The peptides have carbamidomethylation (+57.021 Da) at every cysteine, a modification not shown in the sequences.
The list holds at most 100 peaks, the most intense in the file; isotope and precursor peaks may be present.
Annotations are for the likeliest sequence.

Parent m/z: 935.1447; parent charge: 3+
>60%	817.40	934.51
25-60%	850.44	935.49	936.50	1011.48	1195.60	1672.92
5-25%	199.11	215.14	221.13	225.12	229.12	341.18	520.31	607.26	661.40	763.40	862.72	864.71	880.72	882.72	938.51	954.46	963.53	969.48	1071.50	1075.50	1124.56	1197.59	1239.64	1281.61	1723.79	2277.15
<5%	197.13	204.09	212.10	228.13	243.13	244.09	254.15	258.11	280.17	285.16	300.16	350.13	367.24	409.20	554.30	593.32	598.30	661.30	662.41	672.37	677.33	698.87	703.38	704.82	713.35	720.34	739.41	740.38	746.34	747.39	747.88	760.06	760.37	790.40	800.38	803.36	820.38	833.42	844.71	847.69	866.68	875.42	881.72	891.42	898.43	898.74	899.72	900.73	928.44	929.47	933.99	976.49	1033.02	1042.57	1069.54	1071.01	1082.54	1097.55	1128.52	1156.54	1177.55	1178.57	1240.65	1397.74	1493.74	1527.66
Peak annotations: int NP 212.10, a(2) 215.14, b(2)-H2O 225.12, int LN 228.13, b(2) 243.13, int EGG 244.09, int GLN 285.16, b(3) 300.16, int PDK 341.18, y(8)^2 409.20, int PDKVN 554.30, y(12)^2 598.30, y(6) 607.26, y(7) 720.34, y(16)^2 747.39, y(8)-NH3 800.38, y(8) 817.40, b(8)-NH3 850.44, prec-NH3^3 929.47, y(9) 954.46, y(10) 1011.48, y(21)^2 1033.02, y(11) 1124.56, y(12)-NH3 1178.57, y(12) 1195.60, y(23) 2277.15
Peptide matches:
1. ELGLNPDKVNTEGGAIALGHPLGASGCR: 0.90
Chemical formula: C118H195N37O40S
Precursor mass error: +1.4 ppm
Bond coverage: 12 of 27
From protein: Uncharacterized protein (JEQ12_018983, A0A6P7EDZ0)
Species: Ovis aries

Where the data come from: The specimen is from Ovis aries. For digestion, trypsin was used. Run on Q Exactive.